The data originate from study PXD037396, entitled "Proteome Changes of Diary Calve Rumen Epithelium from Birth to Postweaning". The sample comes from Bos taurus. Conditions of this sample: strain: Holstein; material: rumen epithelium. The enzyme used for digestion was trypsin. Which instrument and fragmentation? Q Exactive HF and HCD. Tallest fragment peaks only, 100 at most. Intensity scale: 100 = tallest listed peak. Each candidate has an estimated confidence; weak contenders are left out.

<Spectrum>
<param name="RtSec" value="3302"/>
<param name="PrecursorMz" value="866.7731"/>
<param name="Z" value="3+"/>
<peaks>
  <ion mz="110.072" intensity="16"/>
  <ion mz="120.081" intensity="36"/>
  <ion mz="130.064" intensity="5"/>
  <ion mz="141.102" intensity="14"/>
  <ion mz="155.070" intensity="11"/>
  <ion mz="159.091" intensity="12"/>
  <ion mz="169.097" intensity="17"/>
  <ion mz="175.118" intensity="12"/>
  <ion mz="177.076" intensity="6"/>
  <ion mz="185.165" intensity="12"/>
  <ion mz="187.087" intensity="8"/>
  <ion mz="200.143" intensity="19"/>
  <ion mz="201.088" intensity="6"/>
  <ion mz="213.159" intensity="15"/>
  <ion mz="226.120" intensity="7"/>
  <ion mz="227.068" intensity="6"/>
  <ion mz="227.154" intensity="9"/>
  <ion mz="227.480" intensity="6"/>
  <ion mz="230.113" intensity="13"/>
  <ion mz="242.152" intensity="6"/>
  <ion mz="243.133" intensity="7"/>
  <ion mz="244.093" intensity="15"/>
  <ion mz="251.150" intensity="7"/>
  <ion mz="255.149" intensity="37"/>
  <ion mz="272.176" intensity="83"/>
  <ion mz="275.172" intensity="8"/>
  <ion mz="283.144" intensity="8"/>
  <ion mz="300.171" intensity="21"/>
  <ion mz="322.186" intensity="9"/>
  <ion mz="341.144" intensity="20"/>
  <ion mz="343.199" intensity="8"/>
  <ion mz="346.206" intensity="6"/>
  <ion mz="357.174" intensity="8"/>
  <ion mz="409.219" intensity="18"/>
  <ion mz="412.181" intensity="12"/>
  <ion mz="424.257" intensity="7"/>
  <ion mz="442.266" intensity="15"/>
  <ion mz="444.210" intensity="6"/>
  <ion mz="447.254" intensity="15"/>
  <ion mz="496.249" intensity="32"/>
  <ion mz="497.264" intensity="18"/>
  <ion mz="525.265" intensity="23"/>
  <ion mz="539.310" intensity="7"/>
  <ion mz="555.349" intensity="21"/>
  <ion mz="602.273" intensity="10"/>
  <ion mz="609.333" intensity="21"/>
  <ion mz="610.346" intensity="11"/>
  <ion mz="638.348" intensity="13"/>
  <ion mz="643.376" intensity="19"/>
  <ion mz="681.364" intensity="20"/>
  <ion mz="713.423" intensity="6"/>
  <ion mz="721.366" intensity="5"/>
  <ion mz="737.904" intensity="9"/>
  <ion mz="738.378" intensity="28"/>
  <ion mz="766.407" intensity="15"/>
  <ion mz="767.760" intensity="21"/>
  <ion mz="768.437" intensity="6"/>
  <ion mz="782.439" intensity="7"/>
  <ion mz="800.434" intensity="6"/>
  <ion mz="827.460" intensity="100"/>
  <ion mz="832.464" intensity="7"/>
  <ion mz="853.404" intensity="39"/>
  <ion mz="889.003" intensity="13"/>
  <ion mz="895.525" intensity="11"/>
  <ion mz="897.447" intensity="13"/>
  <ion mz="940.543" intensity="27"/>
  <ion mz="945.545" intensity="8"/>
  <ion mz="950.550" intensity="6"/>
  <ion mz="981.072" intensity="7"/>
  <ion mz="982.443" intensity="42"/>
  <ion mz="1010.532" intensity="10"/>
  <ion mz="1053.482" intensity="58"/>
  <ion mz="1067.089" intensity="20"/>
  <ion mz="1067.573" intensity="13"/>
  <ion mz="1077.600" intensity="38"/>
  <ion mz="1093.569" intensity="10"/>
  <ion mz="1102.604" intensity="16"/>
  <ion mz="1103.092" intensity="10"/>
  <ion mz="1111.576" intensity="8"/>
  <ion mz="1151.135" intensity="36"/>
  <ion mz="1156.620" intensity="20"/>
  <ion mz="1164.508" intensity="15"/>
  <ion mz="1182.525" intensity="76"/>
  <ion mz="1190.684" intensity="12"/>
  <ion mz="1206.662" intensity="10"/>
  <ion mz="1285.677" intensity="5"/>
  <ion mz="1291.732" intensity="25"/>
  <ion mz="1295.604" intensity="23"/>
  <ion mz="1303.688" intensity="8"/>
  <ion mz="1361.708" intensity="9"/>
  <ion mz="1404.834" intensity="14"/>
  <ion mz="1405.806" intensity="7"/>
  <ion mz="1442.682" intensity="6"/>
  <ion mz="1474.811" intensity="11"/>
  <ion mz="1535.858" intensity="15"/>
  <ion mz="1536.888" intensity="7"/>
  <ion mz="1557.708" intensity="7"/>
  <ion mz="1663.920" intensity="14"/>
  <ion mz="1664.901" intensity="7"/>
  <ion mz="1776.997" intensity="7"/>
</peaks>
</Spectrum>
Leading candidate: VLTQIGTSIQDFIEAEDELSSFR
Posterior probability: 0.99
Chemical formula: C114H180N28O41; Mass error: +4.4 ppm; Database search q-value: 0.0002; Neutral mass: 2597.297 Da
Peak identities:
mz,ion
175.118,y1
322.186,y2
409.219,y3
496.249,y4
609.333,y5
738.378,y6
853.404,y7
982.443,y8
1053.482,y9
1182.525,y10
1295.604,y11
1442.682,y12
1557.708,y13
213.159,b2
442.266,b4
555.349,b5
713.423,b7
1156.620,b11
1303.688,b12
1164.508,y10-H2O
424.257,b4-H2O
782.439,b8-H2O
895.525,b9-H2O
1285.677,b12-H2O
185.165,a2
343.199,int LTQ
357.174,int IQD
444.210,int SIQD
120.081,imm(F)
Probable co-eluting peptide: WLPAGDALLQMITIHLPSPVTAQK [z=3] - y2 275.172, b2 300.171, y3 346.206, y4 447.254, y6 643.376, y8 827.460, y9 940.543, y10 1077.600, y11 1190.684, y12 1291.732, y14 1535.858, y15 1663.920, y16 1776.997